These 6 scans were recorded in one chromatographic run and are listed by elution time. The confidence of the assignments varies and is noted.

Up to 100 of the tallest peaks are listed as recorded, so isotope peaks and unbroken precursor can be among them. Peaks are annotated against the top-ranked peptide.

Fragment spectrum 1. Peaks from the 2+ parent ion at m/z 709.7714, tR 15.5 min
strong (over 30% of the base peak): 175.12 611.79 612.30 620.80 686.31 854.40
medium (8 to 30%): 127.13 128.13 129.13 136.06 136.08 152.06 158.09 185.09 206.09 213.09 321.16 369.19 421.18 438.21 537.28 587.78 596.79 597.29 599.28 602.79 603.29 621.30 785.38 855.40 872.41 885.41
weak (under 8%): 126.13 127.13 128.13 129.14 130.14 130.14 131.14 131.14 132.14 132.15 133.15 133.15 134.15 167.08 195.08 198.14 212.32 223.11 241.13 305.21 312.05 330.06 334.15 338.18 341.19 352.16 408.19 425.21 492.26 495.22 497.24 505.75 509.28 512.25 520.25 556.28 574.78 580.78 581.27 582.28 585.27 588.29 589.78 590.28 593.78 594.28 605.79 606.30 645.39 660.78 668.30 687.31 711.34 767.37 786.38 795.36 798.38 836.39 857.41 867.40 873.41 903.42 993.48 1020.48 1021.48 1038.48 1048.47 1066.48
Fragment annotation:
y1: 175.12
y2: 338.18
y3: 425.21
y4: 512.25
y5: 599.28
y6: 686.31
y7: 785.38
y1-NH3: 158.09
y2-NH3: 321.16
y3-NH3: 408.19
y4-NH3: 495.22
y5-H2O: 581.27
y6-H2O: 668.30
y7-H2O: 767.37
y8-H3PO4: 854.40
y9-H3PO4++: 505.75
y10-H3PO4++: 556.28
b2-H3PO4: 213.09
b3-H3PO4: 369.19
parent-H3PO4++: 660.78
Y immonium: 136.08
reporter: 126.13
reporter: 127.13
reporter: 127.13
reporter: 128.13
reporter: 128.13
reporter: 129.13
reporter: 129.14
reporter: 130.14
reporter: 130.14
reporter: 131.14
reporter: 131.14
reporter: 132.14
reporter: 132.15
reporter: 133.15
reporter: 133.15
reporter: 134.15
y6 13C: 687.31
y7 13C: 786.38
y8-H3PO4 13C: 855.40
Ranking:
1. (ac)-S(ph)TRS(ph)VSSSSYR 0.75
2. (ac)-ST(ph)RS(ph)VSSSSYR 0.25
Too few site-determining ions to place the modification firmly.
Protein: Vimentin (Vim, P20152)
Taxon: Mus musculus

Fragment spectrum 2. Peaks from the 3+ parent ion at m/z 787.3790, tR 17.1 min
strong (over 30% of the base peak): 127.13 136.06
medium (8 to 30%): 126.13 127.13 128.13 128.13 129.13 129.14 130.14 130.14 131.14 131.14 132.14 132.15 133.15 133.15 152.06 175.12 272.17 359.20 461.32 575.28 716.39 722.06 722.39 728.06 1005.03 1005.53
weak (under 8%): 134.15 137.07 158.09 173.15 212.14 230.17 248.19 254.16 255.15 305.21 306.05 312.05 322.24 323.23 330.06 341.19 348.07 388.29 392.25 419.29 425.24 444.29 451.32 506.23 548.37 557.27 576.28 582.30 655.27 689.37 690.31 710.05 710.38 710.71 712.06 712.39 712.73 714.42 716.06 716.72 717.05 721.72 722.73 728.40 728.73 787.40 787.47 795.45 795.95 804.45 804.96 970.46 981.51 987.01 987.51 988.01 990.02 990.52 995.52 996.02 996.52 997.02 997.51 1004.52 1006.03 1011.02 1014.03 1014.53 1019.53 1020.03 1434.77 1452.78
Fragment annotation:
y1: 175.12
y2: 272.17
y3: 359.20
y5: 575.28
y6: 690.31
b1: 461.32
b6: 970.46
y1-NH3: 158.09
y2-H2O: 254.16
y2-NH3: 255.15
y3-H2O: 341.19
y5-H2O: 557.27
b4-H3PO4: 714.42
intact tag: 305.21
reporter: 126.13
reporter: 127.13
reporter: 127.13
reporter: 128.13
reporter: 128.13
reporter: 129.13
reporter: 129.14
reporter: 130.14
reporter: 130.14
reporter: 131.14
reporter: 131.14
reporter: 132.14
reporter: 132.15
reporter: 133.15
reporter: 133.15
reporter: 134.15
y5 13C: 576.28
Ranking:
1. (tmtpro)-RPSS(ph)SAS(ph)TK(tmtpro)DSESPR 0.55
2. (tmtpro)-RPS(ph)SSAS(ph)TK(tmtpro)DSESPR 0.35
Too few site-determining ions to place the modification firmly.

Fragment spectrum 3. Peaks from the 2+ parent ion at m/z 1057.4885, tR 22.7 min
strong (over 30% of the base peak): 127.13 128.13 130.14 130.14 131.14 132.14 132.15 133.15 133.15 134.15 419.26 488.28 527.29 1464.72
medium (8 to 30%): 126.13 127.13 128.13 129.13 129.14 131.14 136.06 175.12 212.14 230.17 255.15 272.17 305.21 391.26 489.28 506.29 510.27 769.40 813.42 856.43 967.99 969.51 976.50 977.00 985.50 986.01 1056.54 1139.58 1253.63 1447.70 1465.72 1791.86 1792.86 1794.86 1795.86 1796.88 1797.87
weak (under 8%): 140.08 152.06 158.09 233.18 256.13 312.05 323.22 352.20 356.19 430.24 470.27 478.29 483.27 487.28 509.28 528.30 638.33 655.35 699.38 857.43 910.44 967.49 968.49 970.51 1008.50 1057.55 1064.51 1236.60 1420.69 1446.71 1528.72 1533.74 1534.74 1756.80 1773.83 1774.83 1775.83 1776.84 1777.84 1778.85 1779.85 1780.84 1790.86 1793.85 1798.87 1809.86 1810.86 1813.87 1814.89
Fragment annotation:
y1: 175.12
y2: 272.17
y4: 430.24
y5: 527.29
y6: 655.35
y7: 769.40
y8: 856.43
y9: 969.51
y14: 1528.72
b1: 419.26
y1-NH3: 158.09
y2-NH3: 255.15
y3-NH3: 356.19
y5-H2O: 509.28
y5-NH3: 510.27
y6-NH3: 638.33
y11-CH4SO: 1139.58
y12-CH4SO: 1253.63
y14-CH4SO: 1464.72
b2-H3PO4: 488.28
b4-H3PO4: 699.38
b5-H3PO4: 813.42
a1: 391.26
parent-H3PO4++: 1008.50
PGT internal: 256.13
intact tag: 305.21
reporter: 126.13
reporter: 127.13
reporter: 127.13
reporter: 128.13
reporter: 128.13
reporter: 129.13
reporter: 129.14
reporter: 130.14
reporter: 130.14
reporter: 131.14
reporter: 131.14
reporter: 132.14
reporter: 132.15
reporter: 133.15
reporter: 133.15
reporter: 134.15
b2-H3PO4 13C: 489.28
y5 13C: 528.30
y8 13C: 857.43
y9 13C: 970.51
y14-CH4SO 13C: 1465.72
Ranking:
1. (tmtpro)-NS(ph)PNNM(ox)SLSNQPGTPR 0.90
2. (tmtpro)-NSPNNM(ox)S(ph)LSNQPGTPR 0.10
Too few site-determining ions to place the modification firmly.
Modified residues: a TMTpro tag on the N-terminus, phosphorylation on S2 and oxidation on M6
Formula: C76[13C]7H138N25[15N]2O33PS
Matched intensity: 72%
Protein: Single-stranded DNA-binding protein 2 (Ssbp2, Q9CYZ8)
Taxon: Mus musculus

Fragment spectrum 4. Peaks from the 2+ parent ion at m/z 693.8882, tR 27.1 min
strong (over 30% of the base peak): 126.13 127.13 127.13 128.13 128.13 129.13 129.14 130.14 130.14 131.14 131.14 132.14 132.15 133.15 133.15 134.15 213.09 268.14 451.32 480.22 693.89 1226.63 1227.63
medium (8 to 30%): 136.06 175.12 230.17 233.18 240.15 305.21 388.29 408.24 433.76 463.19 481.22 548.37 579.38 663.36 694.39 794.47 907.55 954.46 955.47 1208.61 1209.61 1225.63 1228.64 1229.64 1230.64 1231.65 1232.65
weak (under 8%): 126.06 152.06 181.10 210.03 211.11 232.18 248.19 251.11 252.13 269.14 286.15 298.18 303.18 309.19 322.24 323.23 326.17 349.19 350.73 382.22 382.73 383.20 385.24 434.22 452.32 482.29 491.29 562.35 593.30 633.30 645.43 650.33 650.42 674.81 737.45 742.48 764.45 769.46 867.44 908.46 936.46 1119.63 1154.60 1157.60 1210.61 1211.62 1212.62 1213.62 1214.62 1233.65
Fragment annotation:
y1: 451.32
y2: 579.38
y3: 650.42
y4: 737.45
y5: 794.47
b2: 593.30
b3: 650.33
b6: 936.46
y2-NH3: 562.35
b3-NH3: 633.30
a6: 908.46
parent++: 693.89
intact tag: 305.21
reporter: 126.13
reporter: 127.13
reporter: 127.13
reporter: 128.13
reporter: 128.13
reporter: 129.13
reporter: 129.14
reporter: 130.14
reporter: 130.14
reporter: 131.14
reporter: 131.14
reporter: 132.14
reporter: 132.15
reporter: 133.15
reporter: 133.15
reporter: 134.15
y1 13C: 452.32
parent++ 13C: 694.39
Ranking:
1. (tmtpro)-C(cam)QGSAQK(tmtpro) 0.90
Modified residues: a TMTpro tag on the N-terminus, carbamidomethylation on C1 and a TMTpro tag on K7
Formula: C45[13C]14H101N13[15N]4O18S
Matched intensity: 61%
Protein: E3 ubiquitin-protein ligase TRIM38 (Trim38, Q5SZ99)
Taxon: Mus musculus

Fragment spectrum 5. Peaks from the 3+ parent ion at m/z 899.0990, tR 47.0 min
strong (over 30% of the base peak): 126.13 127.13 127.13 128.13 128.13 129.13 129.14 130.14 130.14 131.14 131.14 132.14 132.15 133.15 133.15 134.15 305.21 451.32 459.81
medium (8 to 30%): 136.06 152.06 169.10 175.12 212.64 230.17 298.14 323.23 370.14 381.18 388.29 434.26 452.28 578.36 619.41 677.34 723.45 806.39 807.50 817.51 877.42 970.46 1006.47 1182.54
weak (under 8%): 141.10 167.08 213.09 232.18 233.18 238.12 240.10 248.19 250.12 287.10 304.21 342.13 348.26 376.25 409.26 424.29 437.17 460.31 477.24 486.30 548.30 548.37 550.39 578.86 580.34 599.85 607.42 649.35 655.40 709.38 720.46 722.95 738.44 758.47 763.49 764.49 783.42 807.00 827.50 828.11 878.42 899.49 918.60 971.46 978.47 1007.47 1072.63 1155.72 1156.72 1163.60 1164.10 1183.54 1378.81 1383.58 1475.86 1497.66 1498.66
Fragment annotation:
y1: 451.32
y2: 607.42
y2++: 304.21
y5: 918.60
y5++: 459.81
b1: 434.26
b2: 548.30
b3: 677.34
b4: 806.39
b5: 877.42
b6: 1006.47
y8-H3PO4: 1155.72
y8-H3PO4++: 578.36
a3: 649.35
a6: 978.47
AEP internal: 298.14
intact tag: 305.21
reporter: 126.13
reporter: 127.13
reporter: 127.13
reporter: 128.13
reporter: 128.13
reporter: 129.13
reporter: 129.14
reporter: 130.14
reporter: 130.14
reporter: 131.14
reporter: 131.14
reporter: 132.14
reporter: 132.15
reporter: 133.15
reporter: 133.15
reporter: 134.15
y5++ 13C: 460.31
y8-H3PO4++ 13C: 578.86
b5 13C: 878.42
b6 13C: 1007.47
y8-H3PO4 13C: 1156.72
Ranking:
1. (tmtpro)-ENEEAEPS(ph)TAPGT(ph)PTLRK(tmtpro) 0.50
2. (tmtpro)-ENEEAEPST(ph)APGT(ph)PTLRK(tmtpro) 0.50
Too few site-determining ions to place the modification firmly.
Protein: ATP-binding cassette sub-family C member 4 (Abcc4, E9Q236)
Taxon: Mus musculus

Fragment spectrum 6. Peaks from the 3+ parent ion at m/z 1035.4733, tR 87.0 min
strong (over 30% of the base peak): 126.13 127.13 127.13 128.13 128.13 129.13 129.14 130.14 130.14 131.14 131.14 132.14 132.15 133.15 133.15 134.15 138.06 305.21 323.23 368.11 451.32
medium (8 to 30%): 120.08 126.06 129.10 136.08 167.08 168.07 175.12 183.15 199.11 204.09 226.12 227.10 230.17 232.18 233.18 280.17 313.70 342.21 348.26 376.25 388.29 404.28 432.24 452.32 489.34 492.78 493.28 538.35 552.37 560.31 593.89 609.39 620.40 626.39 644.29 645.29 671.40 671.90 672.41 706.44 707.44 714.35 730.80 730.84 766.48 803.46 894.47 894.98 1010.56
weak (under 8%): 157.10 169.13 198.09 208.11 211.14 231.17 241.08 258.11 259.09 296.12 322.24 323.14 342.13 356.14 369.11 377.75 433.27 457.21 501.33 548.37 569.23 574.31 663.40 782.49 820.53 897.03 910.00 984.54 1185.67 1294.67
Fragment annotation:
y1: 451.32
y2: 552.37
y3: 609.39
y4: 706.44
b1: 376.25
b2: 489.34
b3: 626.39
b3++: 313.70
b4++: 342.21
b5: 782.49
b7: 984.54
b7++: 492.78
b8++: 574.31
b9: 1294.67
a1: 348.26
F immonium: 120.08
Y immonium: 136.08
intact tag: 305.21
reporter: 126.13
reporter: 127.13
reporter: 127.13
reporter: 128.13
reporter: 128.13
reporter: 129.13
reporter: 129.14
reporter: 130.14
reporter: 130.14
reporter: 131.14
reporter: 131.14
reporter: 132.14
reporter: 132.15
reporter: 133.15
reporter: 133.15
reporter: 134.15
y1 13C: 452.32
b7++ 13C: 493.28
y4 13C: 707.44
Ranking:
1. (tmtpro)-ALHGVSDYFPEC(cam)AESS(ph)PS(ph)PGTK(tmtpro) 0.70
2. (tmtpro)-ALHGVSDYFPEC(cam)AES(ph)SPS(ph)PGTK(tmtpro) 0.20
3. (tmtpro)-ALHGVSDYFPEC(cam)AES(ph)S(ph)PSPGTK(tmtpro) 0.10
Too few site-determining ions to place the modification firmly.
Protein: Protein SLX4IP (Slx4ip, Q9D7Y9)
Taxon: Mus musculus

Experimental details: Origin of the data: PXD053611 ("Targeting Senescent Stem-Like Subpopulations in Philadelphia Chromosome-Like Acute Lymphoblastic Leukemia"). Sample source (organism): Mus musculus. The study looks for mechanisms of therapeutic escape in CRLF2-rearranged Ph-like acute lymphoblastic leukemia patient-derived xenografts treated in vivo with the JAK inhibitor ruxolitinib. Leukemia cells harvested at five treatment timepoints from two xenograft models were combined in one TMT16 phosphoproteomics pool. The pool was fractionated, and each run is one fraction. Sample details: run type: fraction series; material: leukemia cells from xenograft; health: CRLF2-rearranged Ph-like B-cell acute lymphoblastic leukemia; treatment: ruxolitinib in vivo; extract: TiO2 phosphopeptide enrichment; mixed channels: ruxolitinib 0, 3, 7, 28, 56 days in two xenograft models; fraction: 13. The sample was digested using trypsin. Precursors were fragmented using HCD; instrument: Q Exactive HF.